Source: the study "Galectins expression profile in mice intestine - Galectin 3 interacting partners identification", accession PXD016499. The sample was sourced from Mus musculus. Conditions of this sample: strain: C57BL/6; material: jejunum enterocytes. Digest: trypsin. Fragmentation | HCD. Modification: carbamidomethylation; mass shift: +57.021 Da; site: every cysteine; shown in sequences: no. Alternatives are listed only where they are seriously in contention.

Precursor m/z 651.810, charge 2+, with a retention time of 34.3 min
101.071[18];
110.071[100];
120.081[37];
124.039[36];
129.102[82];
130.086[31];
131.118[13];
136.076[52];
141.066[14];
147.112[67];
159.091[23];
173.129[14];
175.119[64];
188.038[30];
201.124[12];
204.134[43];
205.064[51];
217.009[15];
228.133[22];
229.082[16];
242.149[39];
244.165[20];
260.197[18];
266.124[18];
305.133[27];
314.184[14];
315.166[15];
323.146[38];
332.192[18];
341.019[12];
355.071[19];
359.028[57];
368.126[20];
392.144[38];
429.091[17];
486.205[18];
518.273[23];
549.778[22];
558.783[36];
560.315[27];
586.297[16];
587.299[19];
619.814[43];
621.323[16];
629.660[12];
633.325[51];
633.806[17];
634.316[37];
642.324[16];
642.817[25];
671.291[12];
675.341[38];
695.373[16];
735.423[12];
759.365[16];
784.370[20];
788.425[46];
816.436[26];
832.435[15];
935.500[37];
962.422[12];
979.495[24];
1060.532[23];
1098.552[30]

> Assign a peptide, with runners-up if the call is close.
GM[Oxidation]YFLDQKER [confident, 99%]

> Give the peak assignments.
y_1 +R 175.12
y_4 +QKE 560.32
y_5 +D 675.34
y_6 +L 788.43
y_7 +F 935.50
y_8 +Y 1098.55
y_8++ 549.78
b_2 +GM[Oxidation] 205.06
b_3 +Y 368.13
b_2-CH4SO 141.07
parent-CH4SO++ 619.81
immonium Q 101.07
immonium F 120.08
immonium Y 136.08

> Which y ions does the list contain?
y1, y4, y5, y6, y7 and y8.

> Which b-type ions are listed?
b2 and b3.